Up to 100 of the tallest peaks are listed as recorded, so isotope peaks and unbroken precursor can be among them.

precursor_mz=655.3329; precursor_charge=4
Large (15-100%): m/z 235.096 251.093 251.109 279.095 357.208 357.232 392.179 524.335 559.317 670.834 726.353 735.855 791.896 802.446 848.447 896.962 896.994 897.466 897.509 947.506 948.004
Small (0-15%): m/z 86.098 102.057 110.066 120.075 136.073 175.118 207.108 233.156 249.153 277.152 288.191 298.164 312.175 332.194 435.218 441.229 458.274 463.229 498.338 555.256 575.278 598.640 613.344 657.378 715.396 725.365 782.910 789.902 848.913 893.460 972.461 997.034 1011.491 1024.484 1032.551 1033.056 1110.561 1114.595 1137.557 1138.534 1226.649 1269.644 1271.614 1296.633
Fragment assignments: 791.896 is y13^2, 279.095 is b2, 896.962 is y15^2, 897.466 is y15^2 13C, 392.179 is b3, 524.335 is y4, 670.834 is y11^2, 726.353 is y12-18^2, 947.506 is y16^2, 948.004 is y16^2 13C, 848.447 is y14^2, 175.118 is y1, 997.034 is y17^2, 86.098 is Imm-L/I, 277.152 is int. YI, 1033.056 is y18^2 13C, 725.365 is b6, 312.175 is y2, 555.256 is b4, 136.073 is Imm-Y, 782.910 is y13-18^2, 1024.484 is y8-17, 1032.551 is y18^2, 893.460 is y7-17
Best match: DYIYAVTPLLEDALMDRDLVHR
P(correct): 99%
Next best: n/a
Chemical formula: C117H184N30O36S | Monoisotopic mass: 2617.3210 Da | Precursor mass error: -7.1 ppm | Order taken from the database: D1-Y2, L10-E11, D12-D18, L19-V20

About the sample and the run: Source organism: Homo sapiens. Experimental condition: material: induced pluripotent stem cells; strain: 32R1-P32. Protein cleavage by trypsin. The mass spectrometer was TripleTOF 5600.